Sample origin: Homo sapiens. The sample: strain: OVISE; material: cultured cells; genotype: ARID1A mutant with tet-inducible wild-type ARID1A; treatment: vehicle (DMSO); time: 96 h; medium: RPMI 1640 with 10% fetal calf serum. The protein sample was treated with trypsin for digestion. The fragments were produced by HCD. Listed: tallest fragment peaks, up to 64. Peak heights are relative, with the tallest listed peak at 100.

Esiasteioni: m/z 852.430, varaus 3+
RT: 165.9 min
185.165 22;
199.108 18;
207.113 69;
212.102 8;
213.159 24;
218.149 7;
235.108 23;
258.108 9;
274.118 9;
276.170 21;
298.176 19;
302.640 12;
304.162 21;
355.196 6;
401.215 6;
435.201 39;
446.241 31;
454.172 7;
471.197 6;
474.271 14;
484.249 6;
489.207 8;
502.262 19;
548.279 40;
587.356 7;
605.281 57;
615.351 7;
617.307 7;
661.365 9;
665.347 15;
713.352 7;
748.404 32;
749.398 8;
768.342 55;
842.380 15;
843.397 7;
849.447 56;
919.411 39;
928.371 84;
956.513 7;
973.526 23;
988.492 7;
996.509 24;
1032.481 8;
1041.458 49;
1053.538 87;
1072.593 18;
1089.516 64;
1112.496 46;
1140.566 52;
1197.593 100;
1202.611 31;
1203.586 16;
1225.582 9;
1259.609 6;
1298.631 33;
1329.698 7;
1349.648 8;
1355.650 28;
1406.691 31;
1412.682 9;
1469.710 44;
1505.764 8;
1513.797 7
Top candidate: VLFKPGTTEVQELALC(+57.02)YGGMANR as its M+1 isotope
Confidence in the match: 90%
PTMs: carbamidomethylation on C16; Molecular formula: C112H180N30O34S2; Theoretical neutral mass: 2553.2720 Da; Protein match: Xanthine dehydrogenase/oxidase (XDH, P47989); Neutral mass: 2554.268 Da (M+1 peak)
What each peak is:
a2: 185.165
b2: 213.159
y6: 605.281
b12 2+: 665.347
b14-H2O 2+: 748.404
y7: 768.342
y8: 928.371
b9-NH3: 956.513
b9: 973.526
y9: 1041.458
b10: 1072.593
b20-NH3 2+: 1089.516
y10: 1112.496
y11: 1225.582
b12: 1329.698
b14: 1513.797